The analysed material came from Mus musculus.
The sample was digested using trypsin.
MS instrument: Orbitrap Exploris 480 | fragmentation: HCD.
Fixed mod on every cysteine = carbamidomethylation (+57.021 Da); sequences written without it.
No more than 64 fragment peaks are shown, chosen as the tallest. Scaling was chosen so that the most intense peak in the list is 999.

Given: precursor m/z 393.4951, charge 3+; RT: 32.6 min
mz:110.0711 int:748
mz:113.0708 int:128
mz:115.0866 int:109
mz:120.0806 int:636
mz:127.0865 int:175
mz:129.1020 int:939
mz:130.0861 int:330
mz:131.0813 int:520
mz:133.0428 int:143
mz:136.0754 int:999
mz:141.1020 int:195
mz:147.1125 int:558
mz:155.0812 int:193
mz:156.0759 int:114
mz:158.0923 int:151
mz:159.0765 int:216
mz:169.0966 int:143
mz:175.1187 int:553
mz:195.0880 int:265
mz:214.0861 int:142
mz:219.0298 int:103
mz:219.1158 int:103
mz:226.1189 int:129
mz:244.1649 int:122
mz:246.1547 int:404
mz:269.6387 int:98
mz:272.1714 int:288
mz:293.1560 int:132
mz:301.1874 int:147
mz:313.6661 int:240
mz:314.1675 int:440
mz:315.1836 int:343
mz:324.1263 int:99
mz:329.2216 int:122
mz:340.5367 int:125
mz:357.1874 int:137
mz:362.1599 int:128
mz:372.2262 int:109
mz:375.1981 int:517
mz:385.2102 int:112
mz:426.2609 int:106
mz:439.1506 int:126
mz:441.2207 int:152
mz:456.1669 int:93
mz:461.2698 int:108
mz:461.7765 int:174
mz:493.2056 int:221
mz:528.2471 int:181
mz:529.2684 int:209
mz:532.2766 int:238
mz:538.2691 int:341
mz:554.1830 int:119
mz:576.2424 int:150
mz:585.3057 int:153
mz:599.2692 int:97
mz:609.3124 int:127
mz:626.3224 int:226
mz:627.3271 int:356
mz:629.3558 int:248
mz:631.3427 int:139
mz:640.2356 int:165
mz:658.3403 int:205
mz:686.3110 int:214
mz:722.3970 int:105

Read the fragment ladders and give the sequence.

The 3+ precursor at m/z 393.4951 corresponds to a neutral mass of 1177.463 Da.

y ladder, starting at 19.018 for water plus a proton, read from the C-terminus:
y1 175.1187: +156.1009 = R
y2 246.1547: +71.0360 = A
y3 375.1981: +129.0434 = E
y4 538.2691: +163.0710 = Y
Subtract the last y ion from the whole peptide (MH+): 640.20 = a stretch of undetermined residues

b-ion series, N-terminus onward, starting at 1.007 (a proton):
b2 195.0880: +194.0807 = a mass that would fit G + H
b3 324.1263: +129.0383 = E
b4 439.1506: +115.0243 = D
b5 554.1830: +115.0324 = D

Between the cleavages of b 554.1830 and y 538.2691, by the precursor mass: 87.03 = S

These singly charged ions give only part of the sequence: <gap 194.0807>EDDSYEAR.

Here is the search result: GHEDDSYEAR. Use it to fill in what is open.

194.0807: GH, 194.080 by calculation
Its calculated mass is 1177.464 Da, and the precursor gives 1177.463.

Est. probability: 99%
Fragment matches:
mz,ion
136.0754,imm(Y)
110.0711,imm(H)
175.1187,y1
375.1981,y3
246.1547,y2
538.2691,y4
195.0880,b2
158.0923,y1-NH3
357.1874,y3-H2O
439.1506,b4
554.1830,b5
324.1263,b3
269.6387,y4^2